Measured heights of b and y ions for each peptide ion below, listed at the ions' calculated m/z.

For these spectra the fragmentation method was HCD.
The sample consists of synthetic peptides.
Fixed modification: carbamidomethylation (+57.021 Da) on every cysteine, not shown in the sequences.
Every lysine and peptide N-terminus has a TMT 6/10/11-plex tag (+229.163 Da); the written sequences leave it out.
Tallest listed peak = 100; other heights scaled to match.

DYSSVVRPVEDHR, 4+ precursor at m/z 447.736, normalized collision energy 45
156.593	3	y2^2
175.119	45	y1
312.178	69	y2
345.197	100	b1
376.688	1	y6^2
427.205	3	y3
504.273	2	y8^2
508.260	26	b2
556.247	3	y4
567.311	8	b8^2
595.292	13	b3
655.316	4	y5
682.325	6	b4
752.369	10	y6
781.393	1	b5

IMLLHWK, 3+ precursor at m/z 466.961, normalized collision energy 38
343.254	22	b1
350.211	24	y3^2
376.276	57	y1
419.265	5	b5^2
474.295	58	b2
528.815	1	y6^2
562.355	100	y2
587.379	86	b3
699.414	13	y3
700.463	49	b4
812.498	2	y4
837.522	3	b5

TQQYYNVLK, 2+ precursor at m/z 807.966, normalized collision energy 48
331.218	98	b1
376.276	72	y1
459.276	89	b2
489.360	38	y2
587.335	100	b3
588.428	11	y3
702.471	9	y4
750.398	38	b4
865.534	5	y5
913.462	15	b5
1027.505	18	b6

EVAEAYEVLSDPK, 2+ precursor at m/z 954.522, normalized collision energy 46
359.213	100	b1
376.276	31	y1
458.281	49	b2
473.328	92	y2
529.318	43	b3
658.361	58	b4
729.398	33	b5
892.461	12	b6
1021.504	10	b7

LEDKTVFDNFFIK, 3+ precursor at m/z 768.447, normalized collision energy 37
343.254	11	b1
376.276	72	y1
472.297	17	b2
472.794	13	b4^2
489.360	43	y2
523.318	27	b5^2
572.853	42	b6^2
587.324	45	b3
636.428	41	y3
646.387	24	b7^2
703.900	100	b8^2
760.922	48	b9^2
783.497	19	y4
834.456	40	b10^2
859.008	31	y10^2
897.540	44	y5
907.990	26	b11^2
916.522	5	y11^2
964.532	11	b12^2
981.043	12	y12^2
1012.567	18	y6
1144.698	5	b6
1159.635	22	y7
1258.703	6	y8
1359.751	5	y9
1406.793	4	b8
1520.836	4	b9
1814.973	3	b11

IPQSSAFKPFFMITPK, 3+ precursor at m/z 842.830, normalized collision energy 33
343.254	100	b1
376.276	6	y1
473.328	49	y2
568.366	2	b3
574.376	19	y3
659.400	43	b8^2
687.460	11	y4
781.461	9	b10^2
783.978	6	y9^2
813.467	2	b6
818.501	11	y5
854.995	13	b11^2
857.512	4	y10^2
893.031	2	y11^2
920.515	13	b12^2
936.547	2	y12^2
960.535	2	b7
965.569	6	y6
977.057	9	b13^2
980.063	6	y13^2
1027.581	9	b14^2
1044.092	2	y14^2
1092.618	92	y15^2
1209.690	19	y8

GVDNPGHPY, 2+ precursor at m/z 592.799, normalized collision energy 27
279.134	97	y2
386.260	1	b2
416.193	5	y3
453.735	100	b7^2
501.287	22	b3
502.262	7	b8^2
570.267	7	y5
615.330	22	b4
684.310	7	y6
712.383	1	b5
769.404	56	b6
906.463	69	b7

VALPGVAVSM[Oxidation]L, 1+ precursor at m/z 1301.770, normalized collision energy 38
279.137	2	y2
329.239	36	b1
366.169	3	y3
400.276	100	b2
513.360	72	b3
610.413	2	b4
667.434	16	b5
766.502	14	b6
789.417	2	y8
837.540	14	b7
936.608	5	b8
1023.640	3	b9